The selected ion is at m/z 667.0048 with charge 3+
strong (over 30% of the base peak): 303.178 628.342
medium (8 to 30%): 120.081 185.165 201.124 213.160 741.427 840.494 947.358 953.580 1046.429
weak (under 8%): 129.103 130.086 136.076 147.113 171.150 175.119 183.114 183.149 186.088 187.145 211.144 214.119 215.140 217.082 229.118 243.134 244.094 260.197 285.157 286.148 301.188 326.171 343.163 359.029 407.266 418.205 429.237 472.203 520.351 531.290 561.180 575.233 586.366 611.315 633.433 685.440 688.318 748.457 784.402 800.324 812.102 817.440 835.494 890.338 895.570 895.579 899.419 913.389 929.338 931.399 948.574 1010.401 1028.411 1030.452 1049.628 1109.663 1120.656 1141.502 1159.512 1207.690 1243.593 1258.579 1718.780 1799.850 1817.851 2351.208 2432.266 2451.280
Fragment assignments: y5 = 628.342, y2 = 303.178, y6 = 741.427, int VL-CO = 185.165, a2 = 201.124, y7 = 840.494, int VL = 213.160, b11 = 1046.429, y8 = 953.580, b10 = 947.358, b12 = 1159.512, b2 = 229.118, b11-H2O = 1028.411, y1 = 175.119, y4 = 531.290, y3 = 418.205, b12-H2O = 1141.502, int IP-CO = 183.149, y5-NH3 = 611.315, int PLD = 326.171, y2-NH3 = 286.148, b4 = 343.163, int DQ = 244.094, int IP = 211.144, b13 = 1258.579, int ES = 217.082, y10 = 1109.663, b9 = 890.338, b5 = 472.203
Match: DLGGESDDTGVLVIPLDQR (prob. 99%)
Modifications: none | Chemical formula: C84H139N23O33 | Calculated mass: 1997.9906 Da | Mass error: +1.0 ppm | Intensity explained: 72% | Bond coverage: 13 of 18 | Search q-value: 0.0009 | Protein: Sodium stibogluconate resistance protein (Tb07.27E10.660, Q57ZF5) | Residues: 100-118 | Organism: Trypanosoma brucei | Observed mass: 1997.993 Da | Specificity: one end was not made by the enzyme | Stretches of unproven order: D1-L2, S6-T9

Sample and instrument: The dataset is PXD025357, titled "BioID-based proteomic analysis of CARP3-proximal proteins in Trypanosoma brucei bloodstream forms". organism=Trypanosoma brucei. Recorded for this sample: material: cells; time: bloodstream form. The proteins were cleaved with trypsin. Instrument: Q Exactive. Fragments with a clear isotope pattern were recalculated as singly charged ions.